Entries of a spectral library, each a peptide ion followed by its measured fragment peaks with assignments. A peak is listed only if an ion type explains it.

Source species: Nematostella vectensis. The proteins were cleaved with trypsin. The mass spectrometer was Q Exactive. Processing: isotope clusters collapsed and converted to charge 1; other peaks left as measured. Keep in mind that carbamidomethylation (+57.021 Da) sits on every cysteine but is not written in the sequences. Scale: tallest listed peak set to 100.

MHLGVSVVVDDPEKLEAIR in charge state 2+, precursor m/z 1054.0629
mz 175.119 intensity 9 y1
mz 269.106 intensity 57 b2
mz 359.240 intensity 5 y3
mz 371.231 intensity 6 internal-EKL
mz 382.191 intensity 39 b3
mz 439.207 intensity 12 b4
mz 607.303 intensity 9 b6-H2O
mz 625.315 intensity 12 b6
mz 696.386 intensity 4 a7
mz 706.372 intensity 21 b7-H2O
mz 724.380 intensity 20 b7
mz 729.464 intensity 8 y6
mz 823.448 intensity 28 b8
mz 922.524 intensity 5 b9
mz 955.556 intensity 100 y8
mz 1037.541 intensity 10 b10
mz 1045.051 intensity 5 precursor-H2O++
mz 1070.585 intensity 29 y9
mz 1152.574 intensity 21 b11
mz 1185.614 intensity 24 y10
mz 1284.684 intensity 41 y11
mz 1383.750 intensity 53 y12
mz 1482.824 intensity 8 y13
mz 1569.847 intensity 61 y14
mz 1725.944 intensity 17 y16
mz 1839.026 intensity 55 y17
mz 1976.080 intensity 13 y18
Confidence: 0.99